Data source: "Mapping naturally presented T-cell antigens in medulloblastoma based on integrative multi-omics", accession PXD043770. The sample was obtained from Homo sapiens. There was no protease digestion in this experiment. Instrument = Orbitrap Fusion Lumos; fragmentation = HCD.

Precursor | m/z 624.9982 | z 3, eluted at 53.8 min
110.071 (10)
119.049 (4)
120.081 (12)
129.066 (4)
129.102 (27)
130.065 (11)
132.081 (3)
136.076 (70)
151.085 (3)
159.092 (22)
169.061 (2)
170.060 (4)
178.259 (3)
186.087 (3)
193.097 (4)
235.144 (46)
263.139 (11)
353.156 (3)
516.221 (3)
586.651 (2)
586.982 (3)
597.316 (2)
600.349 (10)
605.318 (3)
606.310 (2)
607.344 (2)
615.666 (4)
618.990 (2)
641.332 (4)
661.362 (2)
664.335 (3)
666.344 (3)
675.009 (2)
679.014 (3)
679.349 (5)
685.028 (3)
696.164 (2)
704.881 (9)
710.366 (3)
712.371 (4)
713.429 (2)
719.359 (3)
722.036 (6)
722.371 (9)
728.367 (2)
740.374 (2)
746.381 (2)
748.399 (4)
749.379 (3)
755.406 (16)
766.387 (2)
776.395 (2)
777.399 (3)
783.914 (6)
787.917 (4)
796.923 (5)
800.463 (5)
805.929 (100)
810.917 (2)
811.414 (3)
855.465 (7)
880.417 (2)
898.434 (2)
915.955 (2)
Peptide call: YVTTSTRTYSLGSALRP
Match confidence: 99%
Modifications: none | Calculated monoisotopic mass: 1871.9741 Da | Mass error: -0.7 ppm | Intensity explained: 55% | Backbone bonds with an ion: 8 of 16 | Taxon: Homo sapiens | Precursor neutral mass: 1871.973 Da | Order not shown by the fragments: T6-Y9, G12-P17
Ions assigned: y6 at 600.35, y7 +L at 713.43, y8 +S at 800.46, y12++ at 661.36, y13++ +S at 704.88, y14++ +T at 755.41, y15++ +T at 805.93, y16++ +V at 855.47, b2 +YV at 263.14, y15-H2O++ at 796.92, a2 at 235.14, precursor-H2O+++ at 618.99, Imm-Y at 136.08